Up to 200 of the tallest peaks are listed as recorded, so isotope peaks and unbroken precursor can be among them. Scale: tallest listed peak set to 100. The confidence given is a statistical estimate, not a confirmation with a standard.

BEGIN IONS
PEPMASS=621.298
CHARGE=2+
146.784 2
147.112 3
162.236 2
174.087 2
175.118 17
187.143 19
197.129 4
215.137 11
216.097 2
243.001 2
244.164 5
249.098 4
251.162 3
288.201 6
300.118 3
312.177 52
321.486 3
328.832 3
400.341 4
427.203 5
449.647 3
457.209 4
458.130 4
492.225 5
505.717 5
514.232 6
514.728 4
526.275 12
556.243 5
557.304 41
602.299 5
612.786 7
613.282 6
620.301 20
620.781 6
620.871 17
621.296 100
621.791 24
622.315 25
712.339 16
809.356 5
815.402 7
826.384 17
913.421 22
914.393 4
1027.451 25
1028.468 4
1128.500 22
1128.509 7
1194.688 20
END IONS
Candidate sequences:
1. ITNSNGEVDHR: firm, 99%
Modified residues: none; Calculated monoisotopic mass: 1240.5796 Da; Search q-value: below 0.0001; Peptide ends: one end was not made by the enzyme; Order not shown by the fragments: G6-E7
Peaks accounted for: y1 175.118, a2 187.143, b2-H2O 197.129, b2 215.137, int TN 216.097, y2 312.177, y3 427.203, y8²⁺ 457.209, y9-NH3²⁺ 505.717, y9²⁺ 514.232, y4 526.275, y10-NH3²⁺ 556.243, precursor-NH3²⁺ 612.786, precursor-NH3²⁺ 13C 613.282, precursor²⁺ 621.296, y6 712.339, y7-NH3 809.356, b8 815.402, y7 826.384, y8 913.421, y9 1027.451, y10 1128.500

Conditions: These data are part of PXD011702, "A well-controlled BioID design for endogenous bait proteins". The sample under study is from Homo sapiens. Sample conditions: strain: HCT116; material: cells; treatment: doxorubicin and biotin; dose: doxorubicin 1 µM; biotin 50 µM; time: 24 h; medium: McCoy's 5A with dialyzed FBS; extract: streptavidin enrichment of biotinylated proteins. Protease: trypsin. Acquisition was done on Q Exactive. Fragment m/z values are singly charged equivalents where a charge could be assigned, and as recorded otherwise.